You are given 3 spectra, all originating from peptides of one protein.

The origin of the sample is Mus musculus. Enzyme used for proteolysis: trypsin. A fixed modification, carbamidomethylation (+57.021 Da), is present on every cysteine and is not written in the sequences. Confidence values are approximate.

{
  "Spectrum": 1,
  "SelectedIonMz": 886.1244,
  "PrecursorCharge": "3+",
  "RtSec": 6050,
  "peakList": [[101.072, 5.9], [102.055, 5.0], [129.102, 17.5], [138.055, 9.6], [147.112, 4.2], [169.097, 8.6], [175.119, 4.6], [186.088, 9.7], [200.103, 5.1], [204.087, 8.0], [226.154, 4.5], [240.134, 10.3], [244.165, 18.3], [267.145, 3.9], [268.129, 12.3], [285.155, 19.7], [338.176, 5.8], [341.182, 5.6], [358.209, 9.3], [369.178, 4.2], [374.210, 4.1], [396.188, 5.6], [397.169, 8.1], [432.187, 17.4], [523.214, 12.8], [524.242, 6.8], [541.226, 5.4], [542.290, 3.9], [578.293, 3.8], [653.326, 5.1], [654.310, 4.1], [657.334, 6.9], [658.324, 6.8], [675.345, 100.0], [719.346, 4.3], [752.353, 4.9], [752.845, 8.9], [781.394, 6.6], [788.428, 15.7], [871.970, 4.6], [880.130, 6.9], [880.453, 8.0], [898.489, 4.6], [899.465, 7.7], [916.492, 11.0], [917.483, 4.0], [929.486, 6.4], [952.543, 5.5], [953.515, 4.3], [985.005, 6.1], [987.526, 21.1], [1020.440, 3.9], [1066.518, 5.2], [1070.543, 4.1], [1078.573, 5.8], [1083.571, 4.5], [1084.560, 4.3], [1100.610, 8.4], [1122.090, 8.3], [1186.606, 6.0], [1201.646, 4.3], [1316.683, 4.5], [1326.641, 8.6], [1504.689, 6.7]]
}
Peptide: QGVESGLQN[Deamidated]GLKQDTLAQIPGYNPK - 0.95
Peak labels:
  675.345 y6
  987.526 y9
  285.155 b3
  244.165 y2
  129.102 y1-H2O
  432.187 internal-PGYN
  788.428 y7
  268.129 b3-NH3
  916.492 y8
  186.088 b2
  358.209 y3
  1100.610 y10
  1122.090 y21^2
  397.169 b4-NH3
  880.453 precursor-NH3^3
  899.465 y8-NH3
  658.324 y6-NH3
  929.486 y17^2
  985.005 y18-NH3^2
  1186.606 y22^2
  101.072 a1
  338.176 y6^2
  1078.573 y20^2
  396.188 b4-H2O
  341.182 y3-NH3
  541.226 b6-NH3
  1066.518 b11-H2O
  200.103 internal-AQ
  653.326 b7-H2O
  102.055 imm. E
  871.970 y16^2
  226.154 y2-H2O
  1083.571 y10-NH3
  1316.683 y12
  1201.646 y11
  719.346 b14-H2O^2
  147.112 y1
  654.310 b7-NH3
  267.145 b3-H2O
  542.290 y10-NH3^2
  578.293 y5

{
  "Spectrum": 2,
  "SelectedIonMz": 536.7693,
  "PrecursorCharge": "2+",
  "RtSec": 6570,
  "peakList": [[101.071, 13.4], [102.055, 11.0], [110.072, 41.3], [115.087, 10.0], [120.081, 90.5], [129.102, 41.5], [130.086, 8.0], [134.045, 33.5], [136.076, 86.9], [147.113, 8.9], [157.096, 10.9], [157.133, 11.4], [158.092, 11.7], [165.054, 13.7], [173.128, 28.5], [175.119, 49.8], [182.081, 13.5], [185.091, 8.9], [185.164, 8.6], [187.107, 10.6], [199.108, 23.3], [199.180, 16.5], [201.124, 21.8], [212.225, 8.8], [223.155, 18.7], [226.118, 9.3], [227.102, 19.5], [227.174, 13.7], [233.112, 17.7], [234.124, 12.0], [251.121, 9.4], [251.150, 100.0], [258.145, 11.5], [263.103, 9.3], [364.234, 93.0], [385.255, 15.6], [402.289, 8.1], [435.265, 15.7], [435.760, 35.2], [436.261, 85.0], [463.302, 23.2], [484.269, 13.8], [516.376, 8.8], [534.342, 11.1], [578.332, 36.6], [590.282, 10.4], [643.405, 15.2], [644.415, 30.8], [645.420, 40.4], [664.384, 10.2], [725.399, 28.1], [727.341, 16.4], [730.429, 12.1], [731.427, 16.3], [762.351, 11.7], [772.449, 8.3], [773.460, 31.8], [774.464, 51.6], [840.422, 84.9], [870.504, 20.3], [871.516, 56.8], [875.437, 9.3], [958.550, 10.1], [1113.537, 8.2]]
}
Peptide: LHIVDFDVD - 0.99
Peak labels:
  251.150 b2
  364.234 b3
  120.081 imm. F
  840.422 b7
  110.072 imm. H
  578.332 b5
  134.045 y1
  725.399 b6
  463.302 b4
  223.155 a2
  233.112 y2

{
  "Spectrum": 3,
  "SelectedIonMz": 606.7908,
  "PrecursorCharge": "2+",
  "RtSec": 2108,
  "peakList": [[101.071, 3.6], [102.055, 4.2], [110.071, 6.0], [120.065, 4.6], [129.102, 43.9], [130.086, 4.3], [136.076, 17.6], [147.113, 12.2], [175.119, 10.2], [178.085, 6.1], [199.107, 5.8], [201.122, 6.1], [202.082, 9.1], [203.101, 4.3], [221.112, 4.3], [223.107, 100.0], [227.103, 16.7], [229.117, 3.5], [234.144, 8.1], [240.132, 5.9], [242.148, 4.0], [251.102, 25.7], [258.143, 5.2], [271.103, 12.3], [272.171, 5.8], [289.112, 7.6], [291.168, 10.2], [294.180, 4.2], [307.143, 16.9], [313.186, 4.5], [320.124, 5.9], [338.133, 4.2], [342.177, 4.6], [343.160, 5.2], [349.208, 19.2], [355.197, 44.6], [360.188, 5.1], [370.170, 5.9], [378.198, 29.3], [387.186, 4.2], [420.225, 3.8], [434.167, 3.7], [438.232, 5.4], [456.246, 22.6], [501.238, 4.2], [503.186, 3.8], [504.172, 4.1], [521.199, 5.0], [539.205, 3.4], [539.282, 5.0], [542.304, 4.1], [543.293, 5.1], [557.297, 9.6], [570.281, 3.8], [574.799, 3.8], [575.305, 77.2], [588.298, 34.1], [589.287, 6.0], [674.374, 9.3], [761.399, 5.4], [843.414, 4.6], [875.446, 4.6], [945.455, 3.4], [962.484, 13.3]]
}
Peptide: SYSNSVPEKTT - 0.99
Peak labels:
  223.107 a2
  575.305 y5
  355.197 internal-PEK
  251.102 b2
  456.246 internal-PEKT
  349.208 y3
  136.076 imm. Y
  227.103 internal-PE
  962.484 y9
  271.103 internal-SNS-H2O
  557.297 y5-H2O
  674.374 y6
  202.082 internal-SN
  289.112 internal-SNS
  240.132 internal-EK-H2O
  320.124 b3-H2O
  199.107 internal-PE-CO
  761.399 y7
  438.232 y8^2
  258.143 internal-EK
  521.199 b5-H2O
  875.446 y8
  120.065 y1
  203.101 y2-H2O
  221.112 y2
  338.133 b3
  102.055 y1-H2O
  434.167 b4-H2O
  539.205 b5
  945.455 y9-NH3

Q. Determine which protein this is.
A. Sodium-coupled monocarboxylate transporter 2 (Slc5a12, Q49B93).

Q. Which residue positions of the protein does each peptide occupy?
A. LHIVDFDVD (223-231), QGVESGLQNGLKQDTLAQIPGYNPK (580-604), SYSNSVPEKTT (607-617).

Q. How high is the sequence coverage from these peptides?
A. Out of 619 residues, 45; that is 7%.